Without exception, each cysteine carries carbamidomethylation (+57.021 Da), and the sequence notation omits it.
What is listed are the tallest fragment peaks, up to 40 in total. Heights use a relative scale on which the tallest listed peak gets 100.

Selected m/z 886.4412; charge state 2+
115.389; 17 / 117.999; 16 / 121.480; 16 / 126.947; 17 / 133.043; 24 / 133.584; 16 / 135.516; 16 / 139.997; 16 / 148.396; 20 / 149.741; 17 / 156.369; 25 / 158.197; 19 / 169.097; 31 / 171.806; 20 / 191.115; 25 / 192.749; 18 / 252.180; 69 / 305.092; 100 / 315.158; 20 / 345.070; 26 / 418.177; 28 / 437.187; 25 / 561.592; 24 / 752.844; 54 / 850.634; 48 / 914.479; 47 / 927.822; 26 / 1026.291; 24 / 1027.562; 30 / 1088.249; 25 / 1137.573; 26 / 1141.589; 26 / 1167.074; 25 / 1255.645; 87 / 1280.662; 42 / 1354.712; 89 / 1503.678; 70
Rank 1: SGCIVNNLAEFTVDPK[+8.0142]
Probability correct: 90%
Other possibilities: none
Mods: a heavy SILAC label on K16 | Elemental formula: C70[13C]6H122N18[15N]2O26S | Theoretical neutral mass: 1770.8702 Da | Mass error: -1.3 ppm | Explained intensity: 47% | Bond coverage: 7 of 15 | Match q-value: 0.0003
Identified fragments:
252.180	y2
914.479	y8
1027.562	y9
1141.589	y10
1255.645	y11
1354.712	y12
305.092	b3
418.177	b4
1503.678	b14-NH3
133.043	immonium C(cam)

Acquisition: Organism(s): Homo sapiens. Conditions of this sample: strain: Jurkat T cells with heavy-labelled Raji B cells; material: PD-1-OST affinity-purified complexes from cell lysate; extract: Strep-Tactin affinity purification. The proteins underwent trypsin digestion. Acquired on Orbitrap Fusion Lumos. The software merged each recognised isotope cluster into one peak at charge 1.